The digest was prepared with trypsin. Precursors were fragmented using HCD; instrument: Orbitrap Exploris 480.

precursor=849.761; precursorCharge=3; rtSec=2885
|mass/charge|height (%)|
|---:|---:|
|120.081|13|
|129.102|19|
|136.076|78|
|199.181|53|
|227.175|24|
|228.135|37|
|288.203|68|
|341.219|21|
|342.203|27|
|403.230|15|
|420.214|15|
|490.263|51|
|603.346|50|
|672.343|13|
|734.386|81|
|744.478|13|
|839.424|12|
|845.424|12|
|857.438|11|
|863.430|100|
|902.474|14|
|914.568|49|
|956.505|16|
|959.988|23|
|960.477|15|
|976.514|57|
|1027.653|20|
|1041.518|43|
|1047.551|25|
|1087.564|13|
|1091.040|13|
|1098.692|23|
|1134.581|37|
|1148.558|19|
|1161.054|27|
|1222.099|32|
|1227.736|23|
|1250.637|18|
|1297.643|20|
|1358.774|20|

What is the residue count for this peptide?
Peptide length = 22 residues.

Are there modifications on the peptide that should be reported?
No, there is none to report.

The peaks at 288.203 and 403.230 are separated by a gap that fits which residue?
The separation is 115.027, consistent with aspartate (D) at residue mass 115.027.

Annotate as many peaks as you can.
* 288.203 = y2 +LR
* 403.230 = y3 +D
* 490.263 = y4 +S
* 603.346 = y5 +L
* 734.386 = y6 +M
* 863.430 = y7 +E
* 976.514 = y8 +L
* 1047.551 = y9 +A
* 1134.581 = y10 +S
* 1297.643 = y11 +Y
* 845.424 = y14++ +KTY
* 1161.054 = y20++
* 227.175 = b2 +LL
* 342.203 = b3 +D
* 1087.564 = b10
* 1250.637 = b11 +Y
* 199.181 = a2
* 136.076 = imm. Y

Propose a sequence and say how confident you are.
LLDAETTNKTYYSALEMLSDLR
Probability: 99%
Other possibilities: none in contention
Likely also present: INIMEALGLAGDLKIK (2+, m/z 850.00): b2 228.135, b3 341.219, b6 672.343, y9 914.568, y10 1027.653, y11 1098.692, y12 1227.736, y13 1358.774